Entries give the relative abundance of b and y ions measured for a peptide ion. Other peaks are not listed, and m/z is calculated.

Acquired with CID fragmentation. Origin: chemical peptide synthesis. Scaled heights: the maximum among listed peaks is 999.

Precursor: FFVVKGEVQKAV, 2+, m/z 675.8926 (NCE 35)
295.144 [280][b(2)+] 317.218 [60][y(3)+] 365.708 [10][y(7)++] 394.213 [230][b(3)+] 429.756 [20][y(8)++] 445.277 [30][y(4)+]
453.758 [20][b(8)++] 479.290 [30][y(9)++] 493.281 [120][b(4)+] 517.787 [30][b(9)++] 528.824 [180][y(10)++] 544.345 [90][y(5)+]
581.835 [140][b(10)++] 602.358 [70][y(11)++] 617.353 [999][b(11)++] 621.376 [60][b(5)+] 730.409 [240][y(7)+] 807.440 [90][b(7)+]
858.504 [140][y(8)+] 906.508 [140][b(8)+] 957.573 [120][y(9)+] 1034.567 [240][b(9)+] 1056.641 [60][y(10)+] 1162.662 [50][b(10)+]

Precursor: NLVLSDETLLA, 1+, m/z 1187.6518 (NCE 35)
642.346 [20][b(6)+] 748.372 [20][y(7)+] 771.388 [30][b(7)+] 861.456 [20][y(8)+] 872.436 [100][b(8)+] 985.520 [539][b(9)+]
1098.604 [999][b(10)+]

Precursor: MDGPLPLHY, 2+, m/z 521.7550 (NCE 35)
182.081 [40][y(1)+] 247.075 [280][b(2)+] 304.096 [110][b(3)+] 319.140 [210][y(2)+] 321.684 [10][y(5)++] 370.211 [70][y(6)++]
398.721 [290][y(7)++] 401.149 [10][b(4)+] 431.218 [90][b(8)++] 432.224 [40][y(3)+] 456.235 [20][y(8)++] 514.233 [310][b(5)+]
529.277 [999][y(4)+] 642.361 [70][y(5)+] 724.370 [30][b(7)+] 739.414 [190][y(6)+] 796.435 [659][y(7)+] 861.429 [40][b(8)+]
911.462 [210][y(8)+]

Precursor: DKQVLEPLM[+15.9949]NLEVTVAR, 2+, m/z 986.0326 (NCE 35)
372.188 [30][b(3)+] 446.272 [60][y(4)+] 451.259 [30][y(8)++] 471.256 [70][b(4)+] 545.341 [60][y(5)+] 584.340 [100][b(5)+]
629.845 [30][y(11)++] 674.383 [50][y(6)+] 713.383 [280][b(6)+] 787.467 [30][y(7)+] 810.436 [10][b(7)+] 864.472 [20][y(15)++]
901.510 [80][y(8)+] 923.520 [30][b(8)+] 928.519 [230][y(16)++] 1048.546 [50][y(9)+] 1070.555 [20][b(9)+] 1161.630 [20][y(10)+]
1258.682 [999][y(11)+] 1297.682 [20][b(11)+] 1387.725 [290][y(12)+] 1426.725 [20][b(12)+] 1500.809 [170][y(13)+] 1525.793 [30][b(13)+]
1599.877 [60][y(14)+] 1727.936 [10][y(15)+] 1796.946 [10][b(16)+]

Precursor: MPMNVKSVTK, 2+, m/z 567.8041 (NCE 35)
229.101 [30][b(2)+] 248.160 [40][y(2)+] 347.229 [20][y(3)+] 360.141 [80][b(3)+] 388.237 [20][y(7)++] 434.261 [130][y(4)+]
444.228 [20][b(8)++] 453.758 [230][y(8)++] 474.184 [40][b(4)+] 502.284 [999][y(9)++] 562.356 [40][y(5)+] 573.252 [30][b(5)+]
661.424 [80][y(6)+] 701.347 [40][b(6)+] 775.467 [190][y(7)+] 887.448 [50][b(8)+] 906.508 [180][y(8)+] 988.495 [80][b(9)+]
1003.560 [180][y(9)+]

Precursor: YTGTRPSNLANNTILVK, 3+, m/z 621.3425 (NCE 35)
265.118 [60][b(2)+] 439.212 [10][b(8)++] 472.349 [10][y(4)+] 495.754 [90][b(9)++] 531.272 [80][b(10)++] 573.397 [20][y(5)+]
579.289 [60][b(5)+] 588.294 [30][b(11)++] 642.370 [20][y(12)++] 645.315 [10][b(12)++] 687.440 [30][y(6)+] 720.420 [20][y(13)++]
752.381 [20][b(14)++] 770.944 [30][y(14)++] 799.455 [999][y(15)++] 801.483 [160][y(7)+] 808.923 [20][b(15)++] 849.979 [210][y(16)++]
858.457 [30][b(16)++] 872.520 [80][y(8)+] 877.416 [10][b(8)+]

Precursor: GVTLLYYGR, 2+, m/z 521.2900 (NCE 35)
157.097 [30][b(2)+] 175.119 [100][y(1)+] 232.140 [90][y(2)+] 258.145 [90][b(3)+] 279.637 [10][y(4)++] 336.179 [10][y(5)++]
371.229 [160][b(4)+] 392.721 [80][y(6)++] 395.204 [360][y(3)+] 443.245 [360][y(7)++] 484.313 [869][b(5)+] 492.779 [340][y(8)++]
558.267 [999][y(4)+] 647.376 [270][b(6)+] 671.351 [480][y(5)+] 784.435 [160][y(6)+] 810.440 [120][b(7)+] 867.461 [50][b(8)+]
885.483 [120][y(7)+]